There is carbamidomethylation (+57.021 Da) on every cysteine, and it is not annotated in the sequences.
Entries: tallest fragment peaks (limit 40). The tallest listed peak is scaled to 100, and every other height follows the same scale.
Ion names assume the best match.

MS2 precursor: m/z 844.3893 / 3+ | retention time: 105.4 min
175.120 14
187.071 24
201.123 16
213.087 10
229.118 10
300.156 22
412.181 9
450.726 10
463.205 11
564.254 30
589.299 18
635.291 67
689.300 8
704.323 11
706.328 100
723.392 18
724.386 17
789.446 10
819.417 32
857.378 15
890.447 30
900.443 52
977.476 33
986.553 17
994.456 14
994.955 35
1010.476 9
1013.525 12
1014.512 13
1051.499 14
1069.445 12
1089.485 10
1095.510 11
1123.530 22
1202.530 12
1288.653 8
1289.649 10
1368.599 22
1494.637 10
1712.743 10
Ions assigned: y1 175.120; b2 187.071; int(LD-CO) 201.123; int(PD) 213.087; int(LD) 229.118; b3 300.156; y3 463.205; y4 564.254; y5 635.291; y6-NH3 689.300; y6 706.328; y7 819.417; y8 890.447; y9 977.476; b11 1010.476; b14 1368.599; b17 1712.743
Interpretation: GELPDPSGSGLDQDWSAIAATQCR (high, 99%)
Mods: only the fixed ones | Formula: C105H163N31O40S | Calculated monoisotopic mass: 2530.1394 Da | Mass error: +2.6 ppm | Explained intensity: 55% | Bonds covered: 12 of 23 | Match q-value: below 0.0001 | Order taken from the database: G1-E2, P4-L11, D12-D14, Q22-C23

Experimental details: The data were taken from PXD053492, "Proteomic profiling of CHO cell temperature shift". Sample organism: Cricetulus griseus. The proteins underwent trypsin digestion. Mass spectrometer Orbitrap Eclipse, fragmentation HCD.